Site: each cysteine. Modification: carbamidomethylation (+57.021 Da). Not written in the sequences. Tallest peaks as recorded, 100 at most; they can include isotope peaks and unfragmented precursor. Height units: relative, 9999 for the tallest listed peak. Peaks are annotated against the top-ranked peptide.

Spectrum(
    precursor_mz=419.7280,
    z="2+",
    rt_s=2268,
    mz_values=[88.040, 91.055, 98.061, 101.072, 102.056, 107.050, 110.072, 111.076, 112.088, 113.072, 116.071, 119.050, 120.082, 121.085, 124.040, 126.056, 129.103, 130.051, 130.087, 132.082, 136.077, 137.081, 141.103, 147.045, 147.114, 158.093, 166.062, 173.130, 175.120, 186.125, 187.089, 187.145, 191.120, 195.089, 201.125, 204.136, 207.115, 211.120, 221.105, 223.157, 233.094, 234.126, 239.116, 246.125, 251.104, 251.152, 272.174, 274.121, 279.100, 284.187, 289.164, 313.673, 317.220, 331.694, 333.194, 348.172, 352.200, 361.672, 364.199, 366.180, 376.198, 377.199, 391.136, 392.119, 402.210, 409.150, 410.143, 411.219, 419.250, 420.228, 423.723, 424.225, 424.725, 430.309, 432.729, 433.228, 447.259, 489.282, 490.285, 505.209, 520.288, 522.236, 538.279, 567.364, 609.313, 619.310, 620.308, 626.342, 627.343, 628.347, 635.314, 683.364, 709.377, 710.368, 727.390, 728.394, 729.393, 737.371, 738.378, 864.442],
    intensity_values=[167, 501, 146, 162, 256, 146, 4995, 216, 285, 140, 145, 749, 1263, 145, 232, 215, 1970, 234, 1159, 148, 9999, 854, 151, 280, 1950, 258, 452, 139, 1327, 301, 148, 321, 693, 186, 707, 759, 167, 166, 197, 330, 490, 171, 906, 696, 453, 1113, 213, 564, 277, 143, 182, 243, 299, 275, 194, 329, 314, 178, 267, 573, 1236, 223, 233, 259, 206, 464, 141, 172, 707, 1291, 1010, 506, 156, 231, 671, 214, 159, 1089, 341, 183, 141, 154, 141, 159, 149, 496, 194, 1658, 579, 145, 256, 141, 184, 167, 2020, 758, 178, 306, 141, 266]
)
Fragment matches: 147.11 y1+ +K; 204.14 y2+ +G; 317.22 y3+ +L; 430.31 y4+ +L; 567.36 y5+ +H; 284.19 y5++; 409.15 b3+ +[Acetyl]-DNH; 522.24 b4+ +L; 635.31 b5+ +L; 129.10 y1-H2O+; 130.09 y1-NH3+; 186.13 y2-H2O+; 391.14 b3-H2O+; 392.12 b3-NH3+; 505.21 b4-NH3+; 130.05 a1+; 411.22 prec-NH3++; 88.04 Imm-D; 110.07 Imm-H; 111.08 Imm-H isotope
Proposed peptide: [Acetyl]-DNHLLGK (55%)

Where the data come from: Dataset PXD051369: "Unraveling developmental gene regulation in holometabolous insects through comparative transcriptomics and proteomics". The sample analysed here came from Bombyx mori. Experimental condition: material: whole animal; time: egg, freshly laid (white); stage: egg. Enzyme: trypsin. Fragment spectra were generated by HCD and measured on Orbitrap Exploris 480.